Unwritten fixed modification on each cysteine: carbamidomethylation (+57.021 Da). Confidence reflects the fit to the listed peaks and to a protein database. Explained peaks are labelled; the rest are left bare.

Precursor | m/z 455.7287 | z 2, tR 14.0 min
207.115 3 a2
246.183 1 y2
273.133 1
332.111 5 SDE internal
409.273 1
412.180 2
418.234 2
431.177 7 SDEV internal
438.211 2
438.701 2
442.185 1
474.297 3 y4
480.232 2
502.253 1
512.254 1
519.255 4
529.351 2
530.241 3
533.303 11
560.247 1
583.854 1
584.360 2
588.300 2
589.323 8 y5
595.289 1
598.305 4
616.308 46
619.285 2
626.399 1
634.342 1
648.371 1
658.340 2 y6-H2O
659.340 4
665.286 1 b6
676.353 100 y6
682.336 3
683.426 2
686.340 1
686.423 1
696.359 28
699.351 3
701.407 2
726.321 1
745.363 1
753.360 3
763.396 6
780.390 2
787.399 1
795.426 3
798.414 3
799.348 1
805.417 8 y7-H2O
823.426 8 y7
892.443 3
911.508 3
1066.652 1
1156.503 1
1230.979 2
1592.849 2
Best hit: SFSDEVVK
Confidence: 99%
Modified residues: none
Elemental formula: C40H63N9O15
Bonds covered: 5 of 7
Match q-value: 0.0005
Order not shown by the fragments: E5-V6, V7-K8

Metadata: Sample species: Phytophthora nicotianae. The sample: material: zoospore flagella membrane fraction; time: zoospore stage; medium: V8 liquid medium, then 2% water agar for 7 days, zoospores released in water; extract: membrane-enriched (Mem-PER), SDS-PAGE gel band in-gel tryptic digest. Cleaved with trypsin. Source instrument: timsTOF Pro.